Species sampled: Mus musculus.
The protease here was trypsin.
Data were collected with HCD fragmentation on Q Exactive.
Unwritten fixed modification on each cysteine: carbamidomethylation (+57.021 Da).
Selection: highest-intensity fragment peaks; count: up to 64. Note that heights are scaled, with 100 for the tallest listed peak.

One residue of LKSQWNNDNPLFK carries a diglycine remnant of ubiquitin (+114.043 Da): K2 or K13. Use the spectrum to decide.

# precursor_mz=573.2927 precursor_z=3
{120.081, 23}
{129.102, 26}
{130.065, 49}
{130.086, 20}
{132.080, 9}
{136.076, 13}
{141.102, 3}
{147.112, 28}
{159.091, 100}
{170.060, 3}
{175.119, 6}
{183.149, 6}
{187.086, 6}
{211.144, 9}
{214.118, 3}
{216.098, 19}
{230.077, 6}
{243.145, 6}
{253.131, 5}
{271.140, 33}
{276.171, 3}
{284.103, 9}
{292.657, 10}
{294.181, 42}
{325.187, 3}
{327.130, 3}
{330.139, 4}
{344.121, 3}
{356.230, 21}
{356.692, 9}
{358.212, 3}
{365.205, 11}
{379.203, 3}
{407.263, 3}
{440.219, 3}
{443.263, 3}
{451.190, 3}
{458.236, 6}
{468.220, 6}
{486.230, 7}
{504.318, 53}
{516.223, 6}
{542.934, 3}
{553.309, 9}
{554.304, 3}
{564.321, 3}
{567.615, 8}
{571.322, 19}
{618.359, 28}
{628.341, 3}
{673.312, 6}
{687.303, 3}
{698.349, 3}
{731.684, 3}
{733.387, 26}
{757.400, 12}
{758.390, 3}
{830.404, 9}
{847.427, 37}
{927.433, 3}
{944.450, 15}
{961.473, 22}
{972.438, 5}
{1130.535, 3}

K2 bears the modification, and the peptide is LK[GG]SQWNNDNPLFK. The modification must be on K2, not on K13, to fit y1 at 147.112, y2 at 294.181 and y4 at 504.318.

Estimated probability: 0.99
Annotated peaks: W immonium = 159.09, y4 = 504.32, y2 = 294.18, y7 = 847.43, y5 = 618.36, y1 = 147.11, y1-18 = 129.10, y6 = 733.39, F immonium = 120.08, y8 = 961.47, b2 = 356.23, y1-17 = 130.09, internal SQ = 216.10, b4 = 571.32, y8-17 = 944.45, b5 = 757.40, y7-17 = 830.40, b4-18 = 553.31, internal PL = 211.14, precursor-17^3+ = 567.62, internal ND = 230.08, y11-17^2+ = 673.31, internal PL-28 = 183.15, internal SQWN = 516.22, internal K[GG]SQ = 458.24, y2-18 = 276.17, b3 = 443.26, internal PLF = 358.21, internal DNP = 327.13, y3 = 407.26, internal NND = 344.12, b5^2+ = 379.20, internal NPL = 325.19